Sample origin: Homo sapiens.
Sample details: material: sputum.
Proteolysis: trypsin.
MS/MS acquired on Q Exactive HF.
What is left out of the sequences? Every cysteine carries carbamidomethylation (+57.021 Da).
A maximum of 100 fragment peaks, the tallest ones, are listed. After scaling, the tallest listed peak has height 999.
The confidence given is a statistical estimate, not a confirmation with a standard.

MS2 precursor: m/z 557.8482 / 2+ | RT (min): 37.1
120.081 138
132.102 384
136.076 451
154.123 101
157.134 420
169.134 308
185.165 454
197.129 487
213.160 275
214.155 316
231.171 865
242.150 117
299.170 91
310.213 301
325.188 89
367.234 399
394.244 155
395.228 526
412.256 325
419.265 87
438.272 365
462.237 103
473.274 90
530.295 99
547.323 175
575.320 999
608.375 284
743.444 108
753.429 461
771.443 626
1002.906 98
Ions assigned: 132.102 -> y1 +I | 231.171 -> y2 +V | 242.150 -> b2 +QI | 299.170 -> b3 +G | 412.256 -> b4 +L | 575.320 -> b5 +Y | 771.443 -> b7 +PV | 213.160 -> y2-H2O | 394.244 -> b4-H2O | 395.228 -> b4-NH3 | 753.429 -> b7-H2O | 214.155 -> a2 | 547.323 -> a5 | 743.444 -> a7 | 169.134 -> internal PV-CO | 197.129 -> internal PV | 310.213 -> internal PVL | 473.274 -> internal LYPV | 136.076 -> immonium Y
Likeliest peptide: QIGLYPVLVI
Certainty: confident, 99%
Alternatives: none close
Mods: none | Elemental formula: C55H91N11O13 | Calculated monoisotopic mass: 1113.6798 Da | Mass error: +1.9 ppm | Bond coverage: 7 of 9 | From protein: Polymeric immunoglobulin receptor (PIGR, P01833) | Position in protein: 168-177 | Neutral mass: 1113.682 Da